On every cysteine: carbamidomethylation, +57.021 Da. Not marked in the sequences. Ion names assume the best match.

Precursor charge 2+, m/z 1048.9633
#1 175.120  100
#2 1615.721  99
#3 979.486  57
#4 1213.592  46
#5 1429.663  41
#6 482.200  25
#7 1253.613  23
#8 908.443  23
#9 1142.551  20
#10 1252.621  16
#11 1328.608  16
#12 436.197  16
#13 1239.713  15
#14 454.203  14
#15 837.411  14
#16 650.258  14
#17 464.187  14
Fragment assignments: 175.120 [y1 +R], 837.411 [y7], 908.443 [y8 +A], 979.486 [y9 +A], 1142.551 [y10 +Y], 1213.592 [y11 +A], 1328.608 [y12 +D], 1429.663 [y13 +T], 1615.721 [y15 +GE], 482.200 [b5], 464.187 [b5-H2O], 650.258 [b7-H2O], 454.203 [a5]
Candidate: ESAGHGETDAYAASEAFLDR 90%
PTMs: none
Chemical formula: C88H129N25O35
Theoretical neutral mass: 2095.9083 Da
Precursor mass error: +1.8 ppm
Cleavages seen: 9 of 19
Measured neutral mass: 2095.912 Da
Residues whose order the peaks leave open: E1-H5, G6-E7, S14-D19

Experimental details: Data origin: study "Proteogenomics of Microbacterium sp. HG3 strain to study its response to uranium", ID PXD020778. Sample organism: Microbacterium sp. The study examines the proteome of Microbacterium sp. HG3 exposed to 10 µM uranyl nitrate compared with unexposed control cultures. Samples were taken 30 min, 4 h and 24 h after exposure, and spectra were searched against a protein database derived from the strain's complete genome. Conditions of this sample: strain: HG3. Digestion of the proteins employed trypsin. Acquired on Q Exactive HF.